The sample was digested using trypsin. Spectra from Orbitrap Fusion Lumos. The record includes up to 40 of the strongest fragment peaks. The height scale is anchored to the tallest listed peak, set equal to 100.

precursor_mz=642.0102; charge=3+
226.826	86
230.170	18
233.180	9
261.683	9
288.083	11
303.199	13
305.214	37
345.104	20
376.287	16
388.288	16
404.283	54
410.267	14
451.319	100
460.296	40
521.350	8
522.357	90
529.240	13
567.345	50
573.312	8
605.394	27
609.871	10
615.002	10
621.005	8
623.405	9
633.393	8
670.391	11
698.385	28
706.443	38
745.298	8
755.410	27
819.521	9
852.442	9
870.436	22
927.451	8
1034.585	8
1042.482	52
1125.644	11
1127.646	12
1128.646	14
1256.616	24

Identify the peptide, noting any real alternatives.
(tmtpro)-VYMGNGDIM(ox)TAK(tmtpro) 99%

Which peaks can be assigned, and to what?
261.683 = y2²⁺; 303.199 = y3-H2O²⁺; 305.214 = whole tag; 376.287 = a1; 404.283 = b1; 451.319 = y1; 522.357 = y2; 567.345 = b2; 605.394 = y3-H2O; 623.405 = y3; 670.391 = a3; 698.385 = b3; 706.443 = y4-CH4SO; 755.410 = b4; 819.521 = y5-CH4SO

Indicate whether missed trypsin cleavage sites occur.
Missed sites: 0.

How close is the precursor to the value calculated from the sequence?
Theory gives m/z 642.0103; the error is then -0.2 ppm.